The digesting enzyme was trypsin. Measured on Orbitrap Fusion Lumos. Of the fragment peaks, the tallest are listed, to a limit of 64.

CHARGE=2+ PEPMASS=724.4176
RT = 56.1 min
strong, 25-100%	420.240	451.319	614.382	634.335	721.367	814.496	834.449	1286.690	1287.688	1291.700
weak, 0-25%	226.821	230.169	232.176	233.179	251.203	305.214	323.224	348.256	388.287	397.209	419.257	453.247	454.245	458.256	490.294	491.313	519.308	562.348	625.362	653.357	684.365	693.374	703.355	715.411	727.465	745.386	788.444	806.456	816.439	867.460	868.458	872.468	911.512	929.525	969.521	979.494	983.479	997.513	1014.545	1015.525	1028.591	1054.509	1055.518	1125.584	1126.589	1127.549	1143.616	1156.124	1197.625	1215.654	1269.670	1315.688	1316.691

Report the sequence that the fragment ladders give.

The neutral mass is 1446.821 Da for the 2+ precursor at m/z 724.4176.

y series, C-terminal residue first, counted from water plus a proton (19.018):
y1 451.319: +432.301 = K(+304.21)
y2 614.382: +163.063 = Y
y3 727.465: +113.083 = L/I
y4 814.496: +87.031 = S
y5 929.525: +115.029 = D
y6 1028.591: +99.066 = V
From the final y ion to the whole peptide (MH+): 419.24 = D with the terminal +304.21

b series | from N-terminus | start H+ (1.007):
b1 420.240: +419.233 = D with the terminal +304.21
b2 519.308: +99.068 = V
b3 634.335: +115.027 = D
b4 721.367: +87.032 = S
b5 834.449: +113.082 = L/I
b6 997.513: +163.064 = Y
Between the last b ion and the whole peptide (MH+ - H2O): 432.30 = K(+304.21)

With a calculated mass of 1446.822 Da, [TMTpro]-DVDSIYK[TMTpro] is the matched peptide. The mass differences alone cannot distinguish L from I.

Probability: 0.99
Interpreted peaks: 305.21: tag ion | 420.24: b1 | 451.32: y1 | 491.31: a2 | 519.31: b2 | 614.38: y2 | 634.34: b3 | 693.37: a4 | 703.36: b4-H2O | 715.41: prec-H2O^2+ | 721.37: b4 | 727.47: y3 | 806.46: a5 | 814.50: y4 | 816.44: b5-H2O | 834.45: b5 | 911.51: y5-H2O | 929.53: y5 | 969.52: a6 | 979.49: b6-H2O | 997.51: b6 | 1028.59: y6